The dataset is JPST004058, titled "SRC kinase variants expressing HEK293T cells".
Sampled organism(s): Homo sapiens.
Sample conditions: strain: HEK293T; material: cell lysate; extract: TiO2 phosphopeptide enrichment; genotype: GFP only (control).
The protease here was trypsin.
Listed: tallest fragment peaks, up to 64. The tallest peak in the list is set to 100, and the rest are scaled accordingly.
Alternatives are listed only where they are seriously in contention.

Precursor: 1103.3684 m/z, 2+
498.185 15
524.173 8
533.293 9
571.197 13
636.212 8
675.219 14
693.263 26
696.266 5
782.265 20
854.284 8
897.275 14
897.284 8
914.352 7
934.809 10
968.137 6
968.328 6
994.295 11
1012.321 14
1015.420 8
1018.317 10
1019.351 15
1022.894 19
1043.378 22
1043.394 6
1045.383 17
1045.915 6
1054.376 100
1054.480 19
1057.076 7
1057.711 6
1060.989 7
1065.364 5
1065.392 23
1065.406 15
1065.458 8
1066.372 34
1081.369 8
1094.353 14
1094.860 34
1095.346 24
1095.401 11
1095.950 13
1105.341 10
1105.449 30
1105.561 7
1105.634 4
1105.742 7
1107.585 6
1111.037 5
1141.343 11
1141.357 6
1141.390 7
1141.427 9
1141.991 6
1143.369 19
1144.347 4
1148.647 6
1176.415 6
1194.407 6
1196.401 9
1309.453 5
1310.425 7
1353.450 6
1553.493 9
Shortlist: {"GLS[+79.9663]GEEEDDEPDC[+57.0215]C[+57.0215]NDER": "99%"}
Modifications: phosphorylation on S3, carbamidomethylation on C13 and carbamidomethylation on C14
Elemental formula: C79H121N24O44PS2
Precursor mass error: +3.4 ppm
Bonds covered: 11 of 17
Protein match: Putative ATP-dependent RNA helicase DHX57 (DHX57, Q6P158)
Species: Homo sapiens
Identified fragments:
- b5, 524.173
- y5, 693.263
- b7, 782.265
- b8, 897.284
- b9-H3PO4, 914.352
- y15++, 934.809
- y7, 968.328
- b9-H2O, 994.295
- b9, 1012.321
- y16++, 1018.317
- b10-H3PO4, 1043.378
- parent-H3PO4++, 1054.376
- y8, 1065.364
- parent-H2O++, 1094.353
- parent-NH3++, 1094.860
- b10, 1141.357
- y9-H2O, 1176.415
- y9, 1194.407
- y10, 1309.453
- b12, 1353.450
- y12, 1553.493